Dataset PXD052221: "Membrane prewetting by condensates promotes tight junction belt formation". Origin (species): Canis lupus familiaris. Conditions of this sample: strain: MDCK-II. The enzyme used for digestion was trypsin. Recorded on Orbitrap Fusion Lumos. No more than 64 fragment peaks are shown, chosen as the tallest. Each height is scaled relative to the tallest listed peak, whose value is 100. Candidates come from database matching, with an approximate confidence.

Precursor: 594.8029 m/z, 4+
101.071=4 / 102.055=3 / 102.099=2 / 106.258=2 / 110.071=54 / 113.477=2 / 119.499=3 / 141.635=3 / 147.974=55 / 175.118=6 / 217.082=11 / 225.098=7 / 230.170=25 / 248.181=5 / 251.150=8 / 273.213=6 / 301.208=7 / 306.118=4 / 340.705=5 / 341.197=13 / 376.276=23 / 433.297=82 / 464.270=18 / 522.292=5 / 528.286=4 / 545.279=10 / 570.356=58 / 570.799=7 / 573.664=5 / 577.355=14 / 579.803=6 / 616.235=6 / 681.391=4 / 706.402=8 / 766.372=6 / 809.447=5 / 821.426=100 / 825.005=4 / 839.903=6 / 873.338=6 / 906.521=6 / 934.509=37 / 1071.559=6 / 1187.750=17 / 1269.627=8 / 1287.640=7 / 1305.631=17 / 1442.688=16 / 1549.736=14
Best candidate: (tmt)-AYLEDLHSEFDEQHGK(tmt) [firm, 99%]
Modifications: a TMT 6/10/11-plex tag on the N-terminus and a TMT 6/10/11-plex tag on K16; Chemical formula: C100[13C]8H160N24[15N]2O34; Monoisotopic mass: 2375.1799 Da; Mass error: +1.1 ppm; Share of listed intensity explained: 80%; Bond coverage: 13 of 15; Stretches of unproven order: F10-D11, E12-Q13
Explained peaks:
ion	m/z
b5	821.426
y2	433.297
y3	570.356
Imm-H	110.071
b6	934.509
intact tag	230.170
y1	376.276
b2	464.270
y9	1305.631
y10	1442.688
b3	577.355
b11	1549.736
y4-NH3(2+)	341.197
int. SE	217.082
y7(2+)	545.279
int. LH	251.150
b9-H2O	1269.627
b4	706.402
b1	301.208
b9	1287.640
int. HS	225.098
b8-H2O(2+)	570.799
b7	1071.559
b11-H2O(2+)	766.372
b8(2+)	579.803
a1	273.213
y5-H2O	809.447
Imm-Q	101.071
y4-NH3	681.391
Imm-E	102.055